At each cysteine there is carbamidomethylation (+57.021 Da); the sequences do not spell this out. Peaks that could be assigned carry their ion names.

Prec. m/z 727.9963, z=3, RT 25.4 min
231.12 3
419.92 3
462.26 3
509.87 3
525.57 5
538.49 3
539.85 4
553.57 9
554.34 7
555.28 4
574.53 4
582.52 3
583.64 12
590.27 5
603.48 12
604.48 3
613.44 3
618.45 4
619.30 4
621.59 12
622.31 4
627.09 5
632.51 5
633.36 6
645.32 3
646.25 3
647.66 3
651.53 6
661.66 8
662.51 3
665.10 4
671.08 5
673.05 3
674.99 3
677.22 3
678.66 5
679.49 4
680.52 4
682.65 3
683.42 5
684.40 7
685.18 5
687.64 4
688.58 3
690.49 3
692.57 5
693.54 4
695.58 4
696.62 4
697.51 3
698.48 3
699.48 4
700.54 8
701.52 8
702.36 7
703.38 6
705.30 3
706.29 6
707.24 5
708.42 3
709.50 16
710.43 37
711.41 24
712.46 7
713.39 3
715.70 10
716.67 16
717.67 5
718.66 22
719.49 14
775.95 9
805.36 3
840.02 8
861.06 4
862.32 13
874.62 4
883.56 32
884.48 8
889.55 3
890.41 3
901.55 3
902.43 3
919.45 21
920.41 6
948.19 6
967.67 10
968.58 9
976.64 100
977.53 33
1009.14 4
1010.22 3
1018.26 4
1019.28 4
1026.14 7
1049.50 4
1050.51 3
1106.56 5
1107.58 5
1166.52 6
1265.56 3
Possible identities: no reliable match

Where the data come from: The analysed material came from Chlamydomonas reinhardtii. Proteins were subjected to digestion with trypsin. Frag. method: CID. Fragments were measured at unit resolution, so match them within 0.5 m/z.